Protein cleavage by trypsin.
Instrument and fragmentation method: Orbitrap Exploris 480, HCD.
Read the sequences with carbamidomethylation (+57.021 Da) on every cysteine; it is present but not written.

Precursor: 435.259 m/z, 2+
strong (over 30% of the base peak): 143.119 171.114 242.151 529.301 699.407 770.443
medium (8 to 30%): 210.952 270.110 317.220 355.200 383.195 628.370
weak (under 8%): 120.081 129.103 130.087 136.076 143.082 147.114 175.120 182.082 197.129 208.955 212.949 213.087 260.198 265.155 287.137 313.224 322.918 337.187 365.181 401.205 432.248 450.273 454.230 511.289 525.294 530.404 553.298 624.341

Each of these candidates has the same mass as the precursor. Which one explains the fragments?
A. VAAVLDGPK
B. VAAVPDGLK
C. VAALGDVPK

B. Totals of matched b and y ions: 8 for A, 12 for B and 6 for C.

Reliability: 99%
Matched peaks:
| m/z | ion |
|---|---|
| 529.301 | y5 |
| 143.119 | a2 |
| 171.114 | b2 |
| 699.407 | y7 |
| 770.443 | y8 |
| 242.151 | b3 |
| 317.220 | y3 |
| 628.370 | y6 |
| 383.195 | AVPD internal |
| 270.110 | PDG internal |
| 511.289 | y5-H2O |
| 147.114 | y1 |
| 129.103 | y1-H2O |
| 197.129 | VP internal |
| 265.155 | y5²⁺ |
| 432.248 | y4 |
| 213.087 | PD internal |
| 553.298 | b6 |
| 143.082 | AA internal |
| 130.087 | y1-NH3 |
| 260.198 | y2 |